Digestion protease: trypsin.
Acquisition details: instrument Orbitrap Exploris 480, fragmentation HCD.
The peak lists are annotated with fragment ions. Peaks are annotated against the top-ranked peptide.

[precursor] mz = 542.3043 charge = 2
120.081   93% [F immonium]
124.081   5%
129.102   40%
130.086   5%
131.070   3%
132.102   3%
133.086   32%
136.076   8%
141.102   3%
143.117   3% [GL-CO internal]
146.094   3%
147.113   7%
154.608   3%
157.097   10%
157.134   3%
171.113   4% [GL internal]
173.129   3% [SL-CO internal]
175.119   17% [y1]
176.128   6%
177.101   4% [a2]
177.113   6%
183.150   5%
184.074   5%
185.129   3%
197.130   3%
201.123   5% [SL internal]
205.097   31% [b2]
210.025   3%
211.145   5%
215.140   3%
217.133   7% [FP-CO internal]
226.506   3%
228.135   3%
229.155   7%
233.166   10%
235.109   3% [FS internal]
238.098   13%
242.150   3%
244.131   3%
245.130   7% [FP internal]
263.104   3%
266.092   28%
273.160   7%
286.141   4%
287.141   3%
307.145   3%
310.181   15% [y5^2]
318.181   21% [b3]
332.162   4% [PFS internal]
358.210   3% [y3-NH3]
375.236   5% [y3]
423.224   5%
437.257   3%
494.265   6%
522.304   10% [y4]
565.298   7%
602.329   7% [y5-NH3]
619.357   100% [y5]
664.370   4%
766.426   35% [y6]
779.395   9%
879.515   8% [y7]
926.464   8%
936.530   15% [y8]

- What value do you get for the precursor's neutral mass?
  First m/z − 1.00728, then × 2: 1082.594 Da.

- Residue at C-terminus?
  It is arginine (R).

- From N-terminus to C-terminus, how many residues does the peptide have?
  9 residues long.

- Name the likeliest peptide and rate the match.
  FGLFPFSLR
Estimated confidence: almost certain